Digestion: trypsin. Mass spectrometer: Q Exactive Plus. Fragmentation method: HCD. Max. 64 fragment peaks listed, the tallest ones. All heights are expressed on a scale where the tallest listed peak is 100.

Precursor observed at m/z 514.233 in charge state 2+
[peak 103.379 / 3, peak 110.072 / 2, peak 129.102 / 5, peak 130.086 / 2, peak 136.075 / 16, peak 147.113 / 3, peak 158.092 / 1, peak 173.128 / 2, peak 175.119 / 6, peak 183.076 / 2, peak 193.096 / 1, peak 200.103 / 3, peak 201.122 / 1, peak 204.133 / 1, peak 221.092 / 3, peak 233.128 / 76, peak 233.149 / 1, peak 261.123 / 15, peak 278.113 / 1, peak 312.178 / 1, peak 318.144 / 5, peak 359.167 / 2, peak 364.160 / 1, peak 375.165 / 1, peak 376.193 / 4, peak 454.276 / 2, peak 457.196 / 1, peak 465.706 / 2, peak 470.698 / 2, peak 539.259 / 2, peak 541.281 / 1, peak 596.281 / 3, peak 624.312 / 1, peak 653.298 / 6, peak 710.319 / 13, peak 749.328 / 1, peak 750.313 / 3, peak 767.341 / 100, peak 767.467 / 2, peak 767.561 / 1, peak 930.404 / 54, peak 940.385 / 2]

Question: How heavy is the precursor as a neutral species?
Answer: In daltons, 1026.451, from (m/z − 1.00728) × 2.

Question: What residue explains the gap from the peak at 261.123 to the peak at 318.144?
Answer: The residue mass of glycine (G) is 57.021, which matches the gap of 57.021.

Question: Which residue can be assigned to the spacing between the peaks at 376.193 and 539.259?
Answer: The distance between the peaks is 163.066, which fits the residue mass of tyrosine (Y), 163.063.

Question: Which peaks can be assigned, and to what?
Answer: y1 (175.12); y4 (376.19); y5 (539.26); y6 (596.28); y7 (653.30); y8 (710.32); y9 (767.34); y10 (930.40); y10^2 (465.71); b2 (261.12); b3 (318.14); b4 (375.17); y1-NH3 (158.09); y4-NH3 (359.17); y9-H2O (749.33); y9-NH3 (750.31); y10-NH3^2 (457.20); a2 (233.13); int(YG-CO) (193.10); int(YG) (221.09); int(YGG) (278.11); imm Y (136.08)

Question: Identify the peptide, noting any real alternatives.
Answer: PYGGGGYGGSR, very high